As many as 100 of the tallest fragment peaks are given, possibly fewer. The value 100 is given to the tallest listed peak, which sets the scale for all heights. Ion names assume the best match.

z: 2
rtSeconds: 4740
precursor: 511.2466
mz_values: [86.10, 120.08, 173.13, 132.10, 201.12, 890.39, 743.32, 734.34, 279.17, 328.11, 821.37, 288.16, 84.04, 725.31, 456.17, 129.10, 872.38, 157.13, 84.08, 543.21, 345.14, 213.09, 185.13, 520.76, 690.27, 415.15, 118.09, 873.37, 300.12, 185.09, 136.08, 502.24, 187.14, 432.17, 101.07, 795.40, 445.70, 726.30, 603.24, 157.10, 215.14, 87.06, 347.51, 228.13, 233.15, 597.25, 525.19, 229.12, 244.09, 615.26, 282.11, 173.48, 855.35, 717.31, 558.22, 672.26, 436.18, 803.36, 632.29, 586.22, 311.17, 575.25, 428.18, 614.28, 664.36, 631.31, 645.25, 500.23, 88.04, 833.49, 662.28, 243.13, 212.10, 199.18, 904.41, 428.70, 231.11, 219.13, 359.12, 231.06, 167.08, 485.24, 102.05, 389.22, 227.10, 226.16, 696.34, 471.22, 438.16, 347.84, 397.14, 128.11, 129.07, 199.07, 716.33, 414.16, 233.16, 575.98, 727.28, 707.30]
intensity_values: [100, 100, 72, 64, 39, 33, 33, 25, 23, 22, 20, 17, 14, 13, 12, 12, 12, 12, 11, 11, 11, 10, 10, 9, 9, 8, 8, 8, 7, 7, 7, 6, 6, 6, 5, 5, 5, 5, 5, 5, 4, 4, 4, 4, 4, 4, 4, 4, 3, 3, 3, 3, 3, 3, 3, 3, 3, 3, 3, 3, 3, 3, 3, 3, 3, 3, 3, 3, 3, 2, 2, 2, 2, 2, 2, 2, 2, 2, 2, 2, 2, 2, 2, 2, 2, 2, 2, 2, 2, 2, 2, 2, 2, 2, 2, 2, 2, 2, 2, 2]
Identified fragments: 84.04 = imm Q-NH3, 86.10 = imm L/I, 88.04 = imm D, 101.07 = imm Q, 120.08 = imm F, 132.10 = y1, 157.10 = internal SP-CO, 167.08 = internal SP-H2O, 173.13 = a2, 185.09 = internal SP, 201.12 = b2, 213.09 = internal PD, 231.06 = internal DD, 244.09 = internal DQ, 279.17 = y2, 282.11 = internal SPD-H2O, 288.16 = b3, 300.12 = internal SPD, 328.11 = internal PDD, 359.12 = internal DDQ, 389.22 = y3-H2O, 415.15 = internal SPDD, 456.17 = internal PDDQ, 500.23 = b5, 502.24 = precursor-H2O++, 597.25 = b6-H2O, 603.24 = internal PDDQF, 615.26 = b6, 716.33 = y6-H2O, 717.31 = y6-NH3, 725.31 = b7-H2O, 726.30 = b7-NH3, 734.34 = y6, 743.32 = b7, 803.36 = y7-H2O, 821.37 = y7, 872.38 = b8-H2O, 873.37 = b8-NH3, 890.39 = b8
Sequences that fit:
1) SLSPDDQFL - 0.99
Modifications: none; Elemental formula: C45H68N10O17; Mass error: +2.2 ppm; Share of listed intensity explained: 74%; Bond coverage: 6 of 8; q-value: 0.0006; Species: Homo sapiens; Stretches of unproven order: S1-L2, P4-D5

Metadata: Organism of origin: Homo sapiens. No enzymatic digestion preceded the measurement of these peptides. The peptide ions were fragmented by HCD; the mass spectrometer was Orbitrap Fusion.